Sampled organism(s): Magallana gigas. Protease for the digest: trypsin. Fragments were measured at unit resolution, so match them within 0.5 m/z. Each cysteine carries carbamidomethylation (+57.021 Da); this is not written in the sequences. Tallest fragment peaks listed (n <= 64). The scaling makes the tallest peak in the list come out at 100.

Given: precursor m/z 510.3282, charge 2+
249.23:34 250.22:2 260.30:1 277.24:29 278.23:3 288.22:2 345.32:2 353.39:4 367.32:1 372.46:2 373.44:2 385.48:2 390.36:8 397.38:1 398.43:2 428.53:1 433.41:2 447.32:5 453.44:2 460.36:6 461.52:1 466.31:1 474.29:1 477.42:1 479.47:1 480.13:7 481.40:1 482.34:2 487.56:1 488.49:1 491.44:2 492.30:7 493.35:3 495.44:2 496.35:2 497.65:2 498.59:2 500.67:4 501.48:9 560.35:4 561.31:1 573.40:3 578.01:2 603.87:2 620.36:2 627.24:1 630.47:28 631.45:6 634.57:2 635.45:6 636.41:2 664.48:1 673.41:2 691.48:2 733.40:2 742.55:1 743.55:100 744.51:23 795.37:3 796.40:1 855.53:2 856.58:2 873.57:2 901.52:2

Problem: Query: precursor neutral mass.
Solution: Neutral mass = 2 × (m/z − 1.00728) = 1018.642 Da.

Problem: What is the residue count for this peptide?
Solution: Number of residues: 9.

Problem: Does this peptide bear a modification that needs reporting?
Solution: No, nothing to report.

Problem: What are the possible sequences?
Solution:
  YLLGLSILK - confident

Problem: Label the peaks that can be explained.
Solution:
- y4+, 460.36
- y5+, 573.40
- y6+, 630.47
- y7+, 743.55
- b2+, 277.24
- b3+, 390.36
- b4+, 447.32
- b5+, 560.35
- b8+, 873.57
- a2+, 249.23
- prec-H2O++, 501.48
- y4+ isotope, 461.52
- b5+ isotope, 561.31
- y6+ isotope, 631.45
- y7+ isotope, 744.51

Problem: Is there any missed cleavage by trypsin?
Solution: Missed cleavages: none.

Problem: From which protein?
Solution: Methyltransferase domain-containing protein (CGI_10025427, K1R114), residues 221 to 229 (shared; other genes: 2).